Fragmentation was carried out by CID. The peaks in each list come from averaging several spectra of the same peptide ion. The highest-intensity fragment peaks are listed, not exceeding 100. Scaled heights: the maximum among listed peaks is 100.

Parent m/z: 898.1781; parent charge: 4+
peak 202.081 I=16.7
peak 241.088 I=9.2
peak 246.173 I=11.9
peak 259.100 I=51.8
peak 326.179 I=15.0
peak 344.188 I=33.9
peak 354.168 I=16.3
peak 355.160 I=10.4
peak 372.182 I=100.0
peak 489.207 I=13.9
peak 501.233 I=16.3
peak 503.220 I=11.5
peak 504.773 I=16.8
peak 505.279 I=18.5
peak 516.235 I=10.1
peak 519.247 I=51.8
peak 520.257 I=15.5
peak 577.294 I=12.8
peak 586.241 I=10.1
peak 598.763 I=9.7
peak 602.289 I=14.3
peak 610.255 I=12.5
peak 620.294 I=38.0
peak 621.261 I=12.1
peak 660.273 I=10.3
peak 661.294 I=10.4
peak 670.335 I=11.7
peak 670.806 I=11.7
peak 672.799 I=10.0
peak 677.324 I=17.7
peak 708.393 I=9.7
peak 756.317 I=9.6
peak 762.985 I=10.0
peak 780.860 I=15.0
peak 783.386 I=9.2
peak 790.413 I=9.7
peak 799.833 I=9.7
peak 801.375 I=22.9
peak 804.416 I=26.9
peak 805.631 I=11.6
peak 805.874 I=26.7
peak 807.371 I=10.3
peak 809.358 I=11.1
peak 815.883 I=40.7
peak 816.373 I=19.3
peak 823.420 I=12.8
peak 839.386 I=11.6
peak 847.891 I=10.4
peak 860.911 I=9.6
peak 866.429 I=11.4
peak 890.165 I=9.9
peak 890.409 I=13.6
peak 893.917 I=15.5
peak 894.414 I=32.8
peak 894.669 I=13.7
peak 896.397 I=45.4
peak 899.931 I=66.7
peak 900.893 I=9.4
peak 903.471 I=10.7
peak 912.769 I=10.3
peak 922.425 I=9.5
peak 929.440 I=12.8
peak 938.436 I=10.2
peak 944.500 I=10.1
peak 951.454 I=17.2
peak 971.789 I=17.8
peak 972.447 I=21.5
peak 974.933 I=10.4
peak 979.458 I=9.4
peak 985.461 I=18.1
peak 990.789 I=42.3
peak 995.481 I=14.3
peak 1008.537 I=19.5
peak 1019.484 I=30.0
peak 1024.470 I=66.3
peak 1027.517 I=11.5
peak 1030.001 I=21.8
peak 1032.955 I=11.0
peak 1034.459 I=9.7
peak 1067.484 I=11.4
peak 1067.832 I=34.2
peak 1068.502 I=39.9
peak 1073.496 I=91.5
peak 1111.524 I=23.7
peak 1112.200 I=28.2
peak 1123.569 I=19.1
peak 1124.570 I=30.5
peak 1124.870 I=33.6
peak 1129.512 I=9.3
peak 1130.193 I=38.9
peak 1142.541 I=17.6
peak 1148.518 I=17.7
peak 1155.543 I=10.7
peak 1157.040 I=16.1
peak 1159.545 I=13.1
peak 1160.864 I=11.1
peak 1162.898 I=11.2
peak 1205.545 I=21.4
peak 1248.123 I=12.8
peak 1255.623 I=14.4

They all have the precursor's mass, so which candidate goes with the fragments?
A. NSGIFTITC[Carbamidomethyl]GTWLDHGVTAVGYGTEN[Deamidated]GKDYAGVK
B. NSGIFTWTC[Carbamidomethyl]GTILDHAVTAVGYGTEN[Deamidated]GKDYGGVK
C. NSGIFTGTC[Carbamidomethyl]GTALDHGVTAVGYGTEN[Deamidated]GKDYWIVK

C

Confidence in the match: near certain
Peaks accounted for:
ion	m/z
b2+	202.081
b3-H2O+	241.088
y2+	246.173
b3+	259.100
a4+	344.188
b4-H2O+	354.168
b4-NH3+	355.160
b4+	372.182
b5-H2O+	501.233
y8++	504.773
y8++ 13C	505.279
b5+	519.247
b5+ 13C	520.257
b6-H2O+	602.289
b6+	620.294
b7+	677.324
y5+	708.393
y14-NH3++	807.371
y14++	815.883
y14++ 13C	816.373
y6+	823.420
y32++++	847.891
precursor-NH3++++	893.917
y17++	951.454
y27+++	971.789
y28+++	990.789
y8+	1008.537
y29+++	1024.470
y30+++	1073.496
y9+	1123.569
y32+++	1130.193
b33+++	1148.518
y21++	1155.543